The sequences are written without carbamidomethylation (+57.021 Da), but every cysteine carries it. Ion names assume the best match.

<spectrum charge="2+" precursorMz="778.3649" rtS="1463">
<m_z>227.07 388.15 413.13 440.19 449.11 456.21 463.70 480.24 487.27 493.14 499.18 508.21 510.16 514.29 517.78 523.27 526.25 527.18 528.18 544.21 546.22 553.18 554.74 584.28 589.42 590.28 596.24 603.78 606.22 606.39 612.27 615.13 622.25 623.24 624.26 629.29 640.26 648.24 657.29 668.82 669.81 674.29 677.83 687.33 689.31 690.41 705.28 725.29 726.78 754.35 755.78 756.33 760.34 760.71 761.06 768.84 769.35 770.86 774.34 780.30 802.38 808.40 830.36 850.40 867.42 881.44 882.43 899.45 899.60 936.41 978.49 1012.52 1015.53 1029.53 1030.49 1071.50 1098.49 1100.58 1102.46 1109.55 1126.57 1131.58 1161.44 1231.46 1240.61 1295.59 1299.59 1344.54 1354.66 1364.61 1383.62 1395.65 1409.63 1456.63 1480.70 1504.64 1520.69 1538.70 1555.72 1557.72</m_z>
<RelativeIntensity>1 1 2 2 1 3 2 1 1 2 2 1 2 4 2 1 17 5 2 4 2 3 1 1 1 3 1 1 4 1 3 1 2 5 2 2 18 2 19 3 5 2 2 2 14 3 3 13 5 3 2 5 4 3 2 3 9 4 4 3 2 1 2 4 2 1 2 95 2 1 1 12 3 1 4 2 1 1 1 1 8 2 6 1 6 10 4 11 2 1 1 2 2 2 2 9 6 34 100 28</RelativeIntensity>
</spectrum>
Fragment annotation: 456.21 internal-NNNL, 526.25 y4, 527.18 b5-NH3, 544.21 b5, 590.28 internal-PIYTD, 629.29 a6, 640.26 b6-NH3, 657.29 b6, 668.82 y11-H2O++, 677.83 y11++, 689.31 y5, 754.35 b7, 769.35 precursor-H2O++, 802.38 y6, 850.40 b8-NH3, 867.42 b8, 881.44 y7-H2O, 899.45 y7, 1012.52 y8, 1030.49 b9, 1109.55 y9-NH3, 1126.57 y9, 1240.61 y10, 1354.66 y11, 1409.63 b12, 1555.72 precursor
Suggested sequence: SNNNNLPIYTDYK (99%)
Elemental formula: C68H102N18O24; Mass error: -10.4 ppm; Share of listed intensity explained: 56%; Bond coverage: 9 of 12; Taxon: Periconia digitata; Measured neutral mass: 1554.715 Da; Residues the ladder does not order: S1-N2, T10-Y12

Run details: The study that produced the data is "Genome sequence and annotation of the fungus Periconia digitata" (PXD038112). The biological material was derived from Periconia digitata. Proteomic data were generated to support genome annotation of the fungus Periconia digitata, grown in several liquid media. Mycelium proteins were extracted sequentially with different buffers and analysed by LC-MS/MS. The proteins underwent trypsin digestion. Spectrometer: timsTOF Pro.